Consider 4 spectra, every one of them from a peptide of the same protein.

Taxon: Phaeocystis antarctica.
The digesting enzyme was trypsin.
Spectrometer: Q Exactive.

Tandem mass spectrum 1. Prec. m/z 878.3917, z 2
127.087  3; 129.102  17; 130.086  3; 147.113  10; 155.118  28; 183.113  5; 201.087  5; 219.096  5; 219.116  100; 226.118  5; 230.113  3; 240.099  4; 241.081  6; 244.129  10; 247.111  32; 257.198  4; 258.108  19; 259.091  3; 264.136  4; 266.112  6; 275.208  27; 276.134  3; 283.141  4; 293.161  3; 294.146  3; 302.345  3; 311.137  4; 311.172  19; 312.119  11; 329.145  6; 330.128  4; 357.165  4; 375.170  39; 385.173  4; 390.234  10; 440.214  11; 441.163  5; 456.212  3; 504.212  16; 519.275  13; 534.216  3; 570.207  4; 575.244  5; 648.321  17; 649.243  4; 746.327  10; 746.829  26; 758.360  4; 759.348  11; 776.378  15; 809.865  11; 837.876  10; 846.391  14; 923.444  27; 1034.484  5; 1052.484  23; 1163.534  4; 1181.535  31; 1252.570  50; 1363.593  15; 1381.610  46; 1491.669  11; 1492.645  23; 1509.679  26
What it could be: {"M[Oxidation]VQEAEEFQEEDKK": 0.99}
Assignments: y1-H2O = 129.102, y1-NH3 = 130.086, y1 = 147.113, b2-CH4SO = 183.113, int(EA) = 201.087, a2 = 219.116, int(QE-CO) = 230.113, int(QE-H2O) = 240.099, int(EE-H2O) = 241.081, int(DK) = 244.129, b2 = 247.111, y2-H2O = 257.198, int(QE) = 258.108, int(EE) = 259.091, y2 = 275.208, int(FQ) = 276.134, int(QEA-H2O) = 311.137, b3-CH4SO = 311.172, int(EAE-H2O) = 312.119, int(QEA) = 329.145, int(EAE) = 330.128, b3 = 375.170, y3 = 390.234, b4-CH4SO = 440.214, b4 = 504.212, y4 = 519.275, int(EEFQ) = 534.216, b5 = 575.244, y5 = 648.321, y12-H2O^2 = 746.327, y12-NH3^2 = 746.829, y6-NH3 = 759.348, y6 = 776.378, precursor-CH4SO^2 = 846.391, y7 = 923.444, y8-H2O = 1034.484, y8 = 1052.484, y9 = 1181.535, y10 = 1252.570, y11-H2O = 1363.593, y11 = 1381.610, y12-H2O = 1491.669, y12-NH3 = 1492.645, y12 = 1509.679

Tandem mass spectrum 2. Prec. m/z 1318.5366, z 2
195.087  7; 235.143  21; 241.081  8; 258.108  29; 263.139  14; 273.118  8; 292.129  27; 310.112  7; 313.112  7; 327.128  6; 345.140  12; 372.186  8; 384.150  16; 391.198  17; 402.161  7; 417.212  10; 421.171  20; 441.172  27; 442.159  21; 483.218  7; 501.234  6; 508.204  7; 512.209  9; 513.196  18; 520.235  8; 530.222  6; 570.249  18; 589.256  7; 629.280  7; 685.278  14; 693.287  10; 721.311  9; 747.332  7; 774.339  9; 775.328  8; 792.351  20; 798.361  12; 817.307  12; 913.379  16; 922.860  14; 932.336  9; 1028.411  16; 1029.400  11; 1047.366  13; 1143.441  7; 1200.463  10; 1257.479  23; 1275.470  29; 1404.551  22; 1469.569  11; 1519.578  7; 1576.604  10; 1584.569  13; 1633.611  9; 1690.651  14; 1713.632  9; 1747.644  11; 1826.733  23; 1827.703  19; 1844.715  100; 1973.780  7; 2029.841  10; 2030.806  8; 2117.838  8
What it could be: {"VYQESGGAPGGGGDFGGDDDLDGHDEL": 0.99}
Assignments: int(GH) = 195.087, a2 = 235.143, int(QE) = 258.108, b2 = 263.139, int(SGGA) = 273.118, int(YQ) = 292.129, int(DGH) = 310.112, int(QES-H2O) = 327.128, int(QES) = 345.140, b3 = 391.198, int(QESG) = 402.161, int(YQE) = 421.171, int(PGGGGD) = 441.172, int(YQES) = 508.204, b4 = 520.235, y5 = 570.249, b5-H2O = 589.256, y6 = 685.278, b7 = 721.311, b8-H2O = 774.339, b8-NH3 = 775.328, b8 = 792.351, y7 = 798.361, y16^2 = 817.307, y8 = 913.379, y19^2 = 922.860, y9 = 1028.411, y10 = 1143.441, y11 = 1200.463, y12 = 1257.479, y13 = 1404.551, y14 = 1519.578, y15 = 1576.604, y16 = 1633.611, y17 = 1690.651, y18 = 1747.644, y19 = 1844.715

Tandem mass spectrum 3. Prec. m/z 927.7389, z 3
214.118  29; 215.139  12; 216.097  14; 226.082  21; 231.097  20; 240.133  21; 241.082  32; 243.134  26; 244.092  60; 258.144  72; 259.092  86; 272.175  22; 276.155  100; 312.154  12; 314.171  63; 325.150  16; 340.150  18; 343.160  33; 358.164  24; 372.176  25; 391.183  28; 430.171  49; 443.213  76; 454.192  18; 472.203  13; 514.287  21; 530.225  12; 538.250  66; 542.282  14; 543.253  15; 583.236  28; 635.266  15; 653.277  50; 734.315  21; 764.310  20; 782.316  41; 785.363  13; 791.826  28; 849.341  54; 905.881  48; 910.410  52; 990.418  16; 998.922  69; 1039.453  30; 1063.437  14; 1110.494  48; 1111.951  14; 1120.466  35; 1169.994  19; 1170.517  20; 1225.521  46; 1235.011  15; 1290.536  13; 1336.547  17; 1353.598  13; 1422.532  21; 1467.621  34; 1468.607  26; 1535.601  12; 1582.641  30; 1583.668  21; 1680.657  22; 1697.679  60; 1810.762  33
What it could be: {"ALEEVNEWLDDNQDAEKEDFDEK": 0.99}
Assignments: int(VN) = 214.118, int(LE-CO) = 215.139, int(NE-CO) = 216.097, int(NE-H2O) = 226.082, int(EE-CO) = 231.097, int(EE-H2O) = 241.082, int(LE) = 243.134, int(NE) = 244.092, y2-H2O = 258.144, int(EE) = 259.092, y2 = 276.155, b3 = 314.171, int(EVN-H2O) = 325.150, int(EVN) = 343.160, int(LEE) = 372.176, y3 = 391.183, int(NEW) = 430.171, b4 = 443.213, int(EEVN) = 472.203, a5 = 514.287, int(WLDD) = 530.225, y4 = 538.250, b5 = 542.282, int(NEWL) = 543.253, y5-H2O = 635.266, y5 = 653.277, y12^2 = 734.315, y6-H2O = 764.310, y6 = 782.316, b7 = 785.363, y13^2 = 791.826, y14^2 = 849.341, y15^2 = 905.881, y7 = 910.410, y16-NH3^2 = 990.418, y16^2 = 998.922, y8 = 1039.453, y17^2 = 1063.437, y9 = 1110.494, y18-NH3^2 = 1111.951, y18^2 = 1120.466, y19^2 = 1169.994, y10 = 1225.521, y21-NH3^2 = 1290.536, y11-NH3 = 1336.547, y12 = 1467.621, y13 = 1582.641, y14-NH3 = 1680.657, y14 = 1697.679, y15 = 1810.762

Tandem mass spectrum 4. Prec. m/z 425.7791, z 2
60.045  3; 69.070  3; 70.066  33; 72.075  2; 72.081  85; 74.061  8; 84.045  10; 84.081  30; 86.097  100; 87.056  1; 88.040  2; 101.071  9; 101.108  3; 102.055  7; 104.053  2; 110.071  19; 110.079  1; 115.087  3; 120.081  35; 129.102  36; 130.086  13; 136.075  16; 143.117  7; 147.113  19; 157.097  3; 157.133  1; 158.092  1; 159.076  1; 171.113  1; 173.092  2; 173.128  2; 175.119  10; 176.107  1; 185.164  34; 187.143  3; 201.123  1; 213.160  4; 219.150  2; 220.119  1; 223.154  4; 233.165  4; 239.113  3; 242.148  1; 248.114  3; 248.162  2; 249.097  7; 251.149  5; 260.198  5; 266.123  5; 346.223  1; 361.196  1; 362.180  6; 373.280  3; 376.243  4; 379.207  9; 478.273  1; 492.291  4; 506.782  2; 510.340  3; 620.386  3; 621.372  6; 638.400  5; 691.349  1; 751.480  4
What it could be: {"VIQHLLK": 0.99}
Assignments: V immonium = 72.081, Q-NH3 immonium = 84.045, K-NH3 immonium = 84.081, L/I immonium = 86.097, Q immonium = 101.071, K immonium = 101.108, H immonium = 110.071, y1-H2O = 129.102, y1-NH3 = 130.086, y1 = 147.113, a2 = 185.164, b2 = 213.160, int(HL-CO) = 223.154, int(IQ) = 242.148, int(HL) = 251.149, y2 = 260.198, int(QH) = 266.123, y3 = 373.280, y6^2 = 376.243, int(IQH) = 379.207, b4 = 478.273, int(IQHL) = 492.291, y4 = 510.340, y5-NH3 = 621.372, y5 = 638.400, y6 = 751.480

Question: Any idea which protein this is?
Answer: Uncharacterized protein (PANT1444_LOCUS8548, A0A7S0EII7).

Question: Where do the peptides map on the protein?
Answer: VIQHLLK (277-283), MVQEAEEFQEEDKK (558-571), ALEEVNEWLDDNQDAEKEDFDEK (615-637), VYQESGGAPGGGGDFGGDDDLDGHDEL (652-678).

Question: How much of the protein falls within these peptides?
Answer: covered=71; length=678 residues; coverage=10%